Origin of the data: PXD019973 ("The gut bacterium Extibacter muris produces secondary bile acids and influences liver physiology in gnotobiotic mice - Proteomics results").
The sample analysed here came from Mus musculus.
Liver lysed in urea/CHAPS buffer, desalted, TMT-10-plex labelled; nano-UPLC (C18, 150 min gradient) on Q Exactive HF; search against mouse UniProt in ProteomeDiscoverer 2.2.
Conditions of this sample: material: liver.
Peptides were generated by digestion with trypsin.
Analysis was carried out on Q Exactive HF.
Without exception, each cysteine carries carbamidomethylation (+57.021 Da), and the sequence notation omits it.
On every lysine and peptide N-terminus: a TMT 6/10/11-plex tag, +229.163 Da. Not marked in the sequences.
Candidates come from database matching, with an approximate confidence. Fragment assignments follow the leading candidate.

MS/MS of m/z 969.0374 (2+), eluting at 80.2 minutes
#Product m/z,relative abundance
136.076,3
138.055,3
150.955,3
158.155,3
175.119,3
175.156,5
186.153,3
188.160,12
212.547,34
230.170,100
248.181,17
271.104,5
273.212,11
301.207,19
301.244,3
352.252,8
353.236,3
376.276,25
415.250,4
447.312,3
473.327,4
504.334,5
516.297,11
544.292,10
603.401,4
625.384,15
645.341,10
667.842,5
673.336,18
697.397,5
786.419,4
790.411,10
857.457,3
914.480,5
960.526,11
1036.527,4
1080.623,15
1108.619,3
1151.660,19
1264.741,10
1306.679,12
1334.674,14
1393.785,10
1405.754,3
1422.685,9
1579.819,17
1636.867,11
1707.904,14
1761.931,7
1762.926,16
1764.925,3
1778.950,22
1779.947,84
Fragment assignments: whole tag 230.17; a1 273.21; b1 301.21; y1 376.28; b2 415.25; y2 504.33; a3 516.30; b3 544.29; y3 603.40; a4 645.34; b4 673.34; y11++ 697.40; b5 786.42; b6 857.46; b7 914.48; parent-NH3++ 960.53; y8 1080.62; y9 1151.66; y10 1264.74; a11 1306.68; b11 1334.67; y11 1393.79; y13 1636.87
Top candidate: ANEELAGVVAEVQK plus a sodium ion in place of a proton (+21.982 Da), site not determined
P(correct): 90%
Alternatives: none
Protein match: Arginase-1 (Arg1, Q61176)
Organism: Mus musculus
Measured neutral mass: 1936.060 Da